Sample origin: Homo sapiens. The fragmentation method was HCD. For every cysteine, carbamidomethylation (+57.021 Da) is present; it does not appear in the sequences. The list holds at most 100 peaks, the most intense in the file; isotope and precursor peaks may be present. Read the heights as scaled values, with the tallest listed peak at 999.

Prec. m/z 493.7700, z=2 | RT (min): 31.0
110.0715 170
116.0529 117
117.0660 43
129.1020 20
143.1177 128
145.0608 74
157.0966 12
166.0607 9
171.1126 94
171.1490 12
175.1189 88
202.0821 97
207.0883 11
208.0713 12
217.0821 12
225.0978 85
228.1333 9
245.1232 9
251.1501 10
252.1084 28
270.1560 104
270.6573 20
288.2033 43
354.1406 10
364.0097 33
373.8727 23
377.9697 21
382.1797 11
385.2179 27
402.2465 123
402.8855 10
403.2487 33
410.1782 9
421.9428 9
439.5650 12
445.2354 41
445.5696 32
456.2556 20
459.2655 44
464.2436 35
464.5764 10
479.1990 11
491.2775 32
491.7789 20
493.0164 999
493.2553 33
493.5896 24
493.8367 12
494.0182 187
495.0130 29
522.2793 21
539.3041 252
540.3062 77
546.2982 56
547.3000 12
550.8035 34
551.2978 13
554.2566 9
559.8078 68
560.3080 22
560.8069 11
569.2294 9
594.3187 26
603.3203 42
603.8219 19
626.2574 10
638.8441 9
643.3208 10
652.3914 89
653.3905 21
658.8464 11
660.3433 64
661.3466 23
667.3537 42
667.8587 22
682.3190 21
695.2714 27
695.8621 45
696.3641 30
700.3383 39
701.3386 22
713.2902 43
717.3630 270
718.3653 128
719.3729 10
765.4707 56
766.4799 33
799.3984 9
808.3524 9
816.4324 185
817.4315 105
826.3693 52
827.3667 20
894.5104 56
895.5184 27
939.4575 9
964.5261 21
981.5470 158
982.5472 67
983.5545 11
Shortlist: {"AVVGNSGNLR": "probable, 90%"}
Mods: none
Precursor mass error: -5.1 ppm
Explained intensity: 28%
Observed mass: 985.525 Da
Residues the ladder does not order: A1-V2
Peak annotations:
a2: 143.1177
b2: 171.1126
y1: 175.1189
y2: 288.2033
y3-NH3: 385.2179
y3: 402.2465
y3 13C: 403.2487
y4: 459.2655
y5: 546.2982
y5 13C: 547.3000
y6-NH3: 643.3208
y6: 660.3433
y6 13C: 661.3466
b8-NH3: 682.3190
y7-NH3: 700.3383
y7-NH3 13C: 701.3386
y7: 717.3630
y7 13C: 718.3653
y7 13C2: 719.3729
y8-NH3: 799.3984
y8: 816.4324
y8 13C: 817.4315